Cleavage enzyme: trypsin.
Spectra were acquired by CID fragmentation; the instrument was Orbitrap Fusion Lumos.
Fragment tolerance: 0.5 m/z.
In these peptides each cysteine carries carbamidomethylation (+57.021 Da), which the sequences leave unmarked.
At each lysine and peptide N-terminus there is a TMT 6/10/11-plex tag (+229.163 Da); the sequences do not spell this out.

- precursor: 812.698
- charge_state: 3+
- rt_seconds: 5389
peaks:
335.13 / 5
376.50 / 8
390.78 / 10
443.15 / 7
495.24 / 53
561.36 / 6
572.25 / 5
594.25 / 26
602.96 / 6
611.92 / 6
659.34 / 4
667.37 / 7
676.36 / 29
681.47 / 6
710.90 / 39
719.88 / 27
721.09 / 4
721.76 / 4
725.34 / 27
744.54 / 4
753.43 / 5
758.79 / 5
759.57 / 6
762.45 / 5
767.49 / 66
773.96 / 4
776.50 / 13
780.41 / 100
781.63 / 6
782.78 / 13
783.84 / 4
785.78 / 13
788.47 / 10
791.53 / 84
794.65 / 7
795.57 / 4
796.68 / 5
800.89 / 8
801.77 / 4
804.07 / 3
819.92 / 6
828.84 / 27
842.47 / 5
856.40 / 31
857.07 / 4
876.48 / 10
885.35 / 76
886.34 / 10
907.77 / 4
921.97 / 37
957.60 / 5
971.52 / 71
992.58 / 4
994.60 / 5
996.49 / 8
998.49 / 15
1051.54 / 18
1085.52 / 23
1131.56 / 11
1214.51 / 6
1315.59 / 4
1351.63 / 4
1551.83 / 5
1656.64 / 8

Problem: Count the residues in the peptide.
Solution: Residues: 17.

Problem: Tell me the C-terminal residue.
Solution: It is arginine (R).

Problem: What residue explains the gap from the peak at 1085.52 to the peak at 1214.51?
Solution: A difference of 128.99 is observed; it matches glutamate (E), residue mass 129.04.

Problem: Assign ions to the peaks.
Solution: y2 335.13 | y3 495.24 | y4 594.25 | y5 725.34 | y6 885.35 | y6++ 443.15 | y7 998.49 | y8 1085.52 | y9 1214.51 | y10 1315.59 | y13 1656.64 | y13++ 828.84 | b3 681.47 | b4++ 390.78 | b6 992.58 | b7++ 561.36 | b8++ 611.92 | b9 1351.63 | b9++ 676.36 | b10++ 719.88 | b11 1551.83 | b11++ 776.50 | b12++ 856.40 | b13++ 921.97 | b15++ 1051.54 | b16++ 1131.56 | y13-H2O++ 819.92 | b4-H2O 762.45 | b8-H2O++ 602.96 | b9-H2O++ 667.37 | b10-H2O++ 710.90 | b11-H2O++ 767.49 | y12++ or b4 780.41 | y15++ or b14++ 971.52 | y6 13C 886.34

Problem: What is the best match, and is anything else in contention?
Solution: HQWVPDETESICMVCCR (99%)

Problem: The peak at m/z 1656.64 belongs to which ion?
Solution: The identity of the m/z 1656.64 peak is y13: the last 13 residues (PDETESICMVCCR), charge 1+.

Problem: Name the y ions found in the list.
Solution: y2, y3, y4, y5, y6, y7, y8, y9, y10 and y13.

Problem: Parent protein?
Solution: Zinc finger FYVE domain-containing protein 26 (ZFYVE26, Q68DK2), residues 1807 to 1823.